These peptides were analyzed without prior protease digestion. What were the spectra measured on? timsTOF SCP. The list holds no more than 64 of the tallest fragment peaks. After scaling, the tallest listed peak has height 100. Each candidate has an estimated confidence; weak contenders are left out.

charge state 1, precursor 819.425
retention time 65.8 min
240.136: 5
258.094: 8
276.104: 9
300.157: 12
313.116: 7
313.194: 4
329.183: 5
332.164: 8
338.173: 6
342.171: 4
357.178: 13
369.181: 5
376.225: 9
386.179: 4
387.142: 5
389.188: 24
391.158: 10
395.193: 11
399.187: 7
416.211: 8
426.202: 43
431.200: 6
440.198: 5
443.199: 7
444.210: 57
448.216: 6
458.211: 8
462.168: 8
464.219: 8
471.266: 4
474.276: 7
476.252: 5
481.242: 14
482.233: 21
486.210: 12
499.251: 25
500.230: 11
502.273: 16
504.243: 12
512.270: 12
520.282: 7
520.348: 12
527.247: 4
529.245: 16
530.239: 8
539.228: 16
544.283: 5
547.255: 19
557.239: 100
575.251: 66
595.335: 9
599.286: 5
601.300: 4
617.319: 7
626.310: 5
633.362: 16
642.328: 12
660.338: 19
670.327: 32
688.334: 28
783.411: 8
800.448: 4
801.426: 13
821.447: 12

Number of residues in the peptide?
8 amino acid residues.

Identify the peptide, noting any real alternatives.
DALGSMLI (0.99)

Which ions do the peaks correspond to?
y3 = 376.225, y5 = 520.282, y6 = 633.362, b3 = 300.157, b4 = 357.178, b5 = 444.210, b6 = 575.251, b7 = 688.334, y5-H2O = 502.273, b5-H2O = 426.202, b6-H2O = 557.239, b7-H2O = 670.327, a4 = 329.183, a5 = 416.211, a6 = 547.255, a7 = 660.338, parent-H2O = 801.426, int GSM-H2O = 258.094, int GSM = 276.104, int SML = 332.164, int LGSM = 389.188

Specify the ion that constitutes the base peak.
m/z 557.239 is due to b6-H2O, that is, the first 6 residues (DALGSM), charge 1+ after loss of water.

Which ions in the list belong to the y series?
y3, y5 and y6.

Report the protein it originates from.
Survival motor neuron protein (SMN1, Q16637), residues 258 to 265.

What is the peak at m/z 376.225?
m/z 376.225 = y3; the last 3 residues (MLI), charge 1+.